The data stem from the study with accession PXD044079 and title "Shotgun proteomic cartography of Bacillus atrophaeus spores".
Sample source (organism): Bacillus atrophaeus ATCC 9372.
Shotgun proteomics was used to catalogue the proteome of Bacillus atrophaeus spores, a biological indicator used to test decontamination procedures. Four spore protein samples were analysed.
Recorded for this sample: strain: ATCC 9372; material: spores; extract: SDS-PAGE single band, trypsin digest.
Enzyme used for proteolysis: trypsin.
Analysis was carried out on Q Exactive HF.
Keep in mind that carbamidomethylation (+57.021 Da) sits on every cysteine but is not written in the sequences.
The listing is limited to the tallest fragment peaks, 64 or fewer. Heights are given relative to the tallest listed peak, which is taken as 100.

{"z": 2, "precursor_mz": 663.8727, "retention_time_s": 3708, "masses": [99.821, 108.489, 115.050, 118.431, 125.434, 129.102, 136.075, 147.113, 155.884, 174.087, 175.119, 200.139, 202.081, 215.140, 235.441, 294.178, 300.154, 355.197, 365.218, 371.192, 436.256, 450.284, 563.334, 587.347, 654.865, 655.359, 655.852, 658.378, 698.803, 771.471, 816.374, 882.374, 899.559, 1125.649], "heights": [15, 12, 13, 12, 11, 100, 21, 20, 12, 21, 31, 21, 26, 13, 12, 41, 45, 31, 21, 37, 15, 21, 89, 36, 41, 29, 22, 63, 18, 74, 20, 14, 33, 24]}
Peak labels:
* 175.12 = y1 +R
* 587.35 = y5
* 658.38 = y6 +A
* 771.47 = y7 +L
* 899.56 = y8 +K
* 450.28 = y8^2
* 1125.65 = y10 +PE
* 563.33 = y10^2
* 202.08 = b2 +NS
* 174.09 = a2
* 654.87 = parent-H2O^2
* 655.36 = parent-NH3^2
* 355.20 = internal PEK
Ranking: {"NSPEKLAAVLER": "99%"}
Calculated mass: 1325.7303 Da; Mass error: +0.4 ppm; Organism: Bacillus atrophaeus; Precursor neutral mass: 1325.731 Da